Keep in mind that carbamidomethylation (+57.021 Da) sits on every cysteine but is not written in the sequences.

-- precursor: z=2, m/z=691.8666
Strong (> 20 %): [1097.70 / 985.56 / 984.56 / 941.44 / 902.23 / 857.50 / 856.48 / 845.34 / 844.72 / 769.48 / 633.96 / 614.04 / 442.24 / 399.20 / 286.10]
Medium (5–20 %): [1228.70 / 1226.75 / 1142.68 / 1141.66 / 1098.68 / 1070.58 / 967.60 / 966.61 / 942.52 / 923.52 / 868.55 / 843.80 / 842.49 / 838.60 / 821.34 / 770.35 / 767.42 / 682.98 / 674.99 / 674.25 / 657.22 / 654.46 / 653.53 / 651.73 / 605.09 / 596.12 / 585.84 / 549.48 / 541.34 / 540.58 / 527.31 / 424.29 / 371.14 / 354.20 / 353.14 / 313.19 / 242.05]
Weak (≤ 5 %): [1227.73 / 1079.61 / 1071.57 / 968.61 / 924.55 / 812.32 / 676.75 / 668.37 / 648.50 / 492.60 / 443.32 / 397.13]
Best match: GVEIQSDLVEASK[Label:13C(6)15N(2)]
Confidence: secure
Formula: C52[13C]6H99N13[15N]2O23; Calculated mass: 1381.7180 Da; Share of listed intensity explained: 69%; Cleavages seen: 11 of 12; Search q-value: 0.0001; Order taken from the database: G1-V2
Explained peaks: 242.05 y(2); 313.19 y(3); 442.24 y(4); 541.34 y(5); 654.46 y(6); 769.48 y(7); 856.48 y(8); 984.56 y(9); 1097.70 y(10); 549.48 y(10)^2+; 1226.75 y(11); 614.04 y(11)^2+; 286.10 b(3); 399.20 b(4); 527.31 b(5); 842.49 b(8); 941.44 b(9); 1070.58 b(10); 1141.66 b(11); 1228.70 b(12); 424.29 y(4)-18; 838.60 y(8)-18; 966.61 y(9)-18; 967.60 y(9)-17; 1079.61 y(10)-18; 605.09 y(11)-18^2+; 923.52 b(9)-18; 682.98 precursor-18^2+; 443.32 y(4) isotope; 770.35 y(7) isotope; 857.50 y(8) isotope; 942.52 b(9) isotope; 968.61 y(9)-17 isotope; 985.56 y(9) isotope; 1071.57 b(10) isotope; 1098.68 y(10) isotope; 1142.68 b(11) isotope; 1227.73 y(11) isotope

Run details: The sample under study is from Staphylococcus aureus subsp. aureus str. Newman. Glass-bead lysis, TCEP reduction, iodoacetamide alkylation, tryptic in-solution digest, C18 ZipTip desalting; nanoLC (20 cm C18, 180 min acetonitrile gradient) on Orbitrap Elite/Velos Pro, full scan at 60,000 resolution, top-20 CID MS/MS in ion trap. Protein digestion was performed with trypsin. Fragmentation technique: CID. Fragments were measured at unit resolution, so match them within 0.5 m/z.